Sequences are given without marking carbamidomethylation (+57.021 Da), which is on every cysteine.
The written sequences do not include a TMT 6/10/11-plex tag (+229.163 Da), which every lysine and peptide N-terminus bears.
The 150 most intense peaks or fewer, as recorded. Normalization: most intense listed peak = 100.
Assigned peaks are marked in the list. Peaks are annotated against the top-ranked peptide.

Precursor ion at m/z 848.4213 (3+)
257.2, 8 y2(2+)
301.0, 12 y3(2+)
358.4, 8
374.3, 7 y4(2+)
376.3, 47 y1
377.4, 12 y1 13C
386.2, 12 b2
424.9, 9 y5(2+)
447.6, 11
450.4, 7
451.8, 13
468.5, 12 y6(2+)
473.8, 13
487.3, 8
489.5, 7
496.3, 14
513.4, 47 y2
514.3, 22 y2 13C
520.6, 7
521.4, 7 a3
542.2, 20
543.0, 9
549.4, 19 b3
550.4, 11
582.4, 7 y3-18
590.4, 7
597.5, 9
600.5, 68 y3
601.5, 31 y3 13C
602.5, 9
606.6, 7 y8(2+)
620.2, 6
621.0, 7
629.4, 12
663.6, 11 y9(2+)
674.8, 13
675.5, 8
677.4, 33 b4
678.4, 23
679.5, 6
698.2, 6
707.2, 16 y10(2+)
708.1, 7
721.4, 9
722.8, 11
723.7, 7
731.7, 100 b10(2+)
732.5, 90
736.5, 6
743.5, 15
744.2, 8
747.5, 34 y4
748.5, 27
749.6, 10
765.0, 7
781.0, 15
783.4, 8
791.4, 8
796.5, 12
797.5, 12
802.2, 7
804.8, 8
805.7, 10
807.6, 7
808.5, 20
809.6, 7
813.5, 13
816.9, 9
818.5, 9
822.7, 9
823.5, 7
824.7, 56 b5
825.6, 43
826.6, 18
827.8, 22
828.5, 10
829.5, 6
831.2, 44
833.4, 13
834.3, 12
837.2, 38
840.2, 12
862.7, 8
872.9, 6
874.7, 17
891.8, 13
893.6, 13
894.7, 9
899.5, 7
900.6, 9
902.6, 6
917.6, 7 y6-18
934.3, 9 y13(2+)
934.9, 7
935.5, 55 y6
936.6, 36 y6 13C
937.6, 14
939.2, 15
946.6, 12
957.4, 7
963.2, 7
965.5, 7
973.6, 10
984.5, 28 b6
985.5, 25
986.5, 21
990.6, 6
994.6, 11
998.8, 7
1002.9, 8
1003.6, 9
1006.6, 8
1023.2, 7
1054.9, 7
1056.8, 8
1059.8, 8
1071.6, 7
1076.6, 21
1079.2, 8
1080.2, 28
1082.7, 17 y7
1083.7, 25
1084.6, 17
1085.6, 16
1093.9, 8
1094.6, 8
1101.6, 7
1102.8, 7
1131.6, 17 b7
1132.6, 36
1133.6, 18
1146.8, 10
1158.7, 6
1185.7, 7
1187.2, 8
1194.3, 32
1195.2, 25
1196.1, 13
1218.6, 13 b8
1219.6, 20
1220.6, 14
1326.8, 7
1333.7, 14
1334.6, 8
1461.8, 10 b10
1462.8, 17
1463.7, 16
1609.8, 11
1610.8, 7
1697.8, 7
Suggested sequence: GVYQFCFSNEFSTFSHK (0.99)
Modified residues: only the fixed ones | Elemental formula: C112[13C]8H169N25[15N]2O32S | Mass error: +2.5 ppm | Explained intensity: 33% | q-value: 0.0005 | Protein match: Transmembrane emp24 domain-containing protein 3 (TMED3, Q9Y3Q3) | Position in protein: 96-112 | Taxon: Homo sapiens | Precursor neutral mass: 2542.242 Da | Order not shown by the fragments: G1-V2

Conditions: In terms of species, the sample is from Homo sapiens. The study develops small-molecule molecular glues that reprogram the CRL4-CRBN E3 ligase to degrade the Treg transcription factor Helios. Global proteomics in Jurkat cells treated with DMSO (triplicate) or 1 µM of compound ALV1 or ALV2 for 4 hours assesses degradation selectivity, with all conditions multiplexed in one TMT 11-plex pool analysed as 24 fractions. Sample conditions: run type: fraction series; strain: Jurkat; material: cells; health: T-cell acute lymphoblastic leukemia cell line; time: 4 hours; tmt channels: vehicle (DMSO) x3, ALV1 1 µM, ALV2 1 µM; fraction: 22. For digestion, trypsin was used. The spectra come from Orbitrap Fusion Lumos, and fragmentation was by CID. Low-resolution MS/MS; allow 0.5 m/z on fragment masses.